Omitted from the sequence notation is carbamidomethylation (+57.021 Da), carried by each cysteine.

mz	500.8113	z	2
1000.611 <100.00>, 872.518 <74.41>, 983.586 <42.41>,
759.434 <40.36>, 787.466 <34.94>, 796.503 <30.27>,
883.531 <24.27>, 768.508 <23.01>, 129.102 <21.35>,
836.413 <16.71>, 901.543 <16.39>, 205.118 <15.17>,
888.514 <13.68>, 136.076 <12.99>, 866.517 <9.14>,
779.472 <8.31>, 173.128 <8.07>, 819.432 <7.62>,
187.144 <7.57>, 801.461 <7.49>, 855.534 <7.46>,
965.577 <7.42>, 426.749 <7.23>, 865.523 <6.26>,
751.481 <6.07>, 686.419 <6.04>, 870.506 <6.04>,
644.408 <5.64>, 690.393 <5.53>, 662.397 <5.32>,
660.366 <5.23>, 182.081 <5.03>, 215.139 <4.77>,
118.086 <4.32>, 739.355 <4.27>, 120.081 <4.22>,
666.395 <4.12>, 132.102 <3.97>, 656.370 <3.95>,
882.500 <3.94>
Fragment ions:
m/z 118.086: y1 +V
m/z 205.118: y2 +S
m/z 644.408: y6
m/z 759.434: y7 +D
m/z 872.518: y8 +L
m/z 796.503: b7
m/z 883.531: b8 +S
m/z 666.395: b6-NH3
m/z 779.472: b7-NH3
m/z 865.523: b8-H2O
m/z 768.508: a7
m/z 855.534: a8
m/z 1000.611: p
Call: KLDRLGLSV - confident, 98%
Molecular formula: C44H81N13O13; Theoretical neutral mass: 999.6077 Da; Matched intensity: 55%; Cleavages seen: 5 of 8; Source protein: Gamma-parvin (PARVG, Q9HBI0)

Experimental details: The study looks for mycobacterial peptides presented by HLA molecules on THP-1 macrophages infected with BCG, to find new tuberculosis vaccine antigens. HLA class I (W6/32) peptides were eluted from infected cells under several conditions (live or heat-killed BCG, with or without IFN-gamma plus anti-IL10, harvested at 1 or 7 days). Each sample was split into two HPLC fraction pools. Sample conditions: organism: Homo sapiens infected with Mycobacterium bovis BCG; strain: THP-1; material: macrophage-like cells (PMA-differentiated); treatment: infection with BCG-GFP; extract: HLA class I-bound peptides (W6/32 immunoprecipitation); fraction: pooled odd HPLC fractions. Enzyme field: none; sample not digested. The experiment used Orbitrap Fusion Lumos as its mass spectrometer.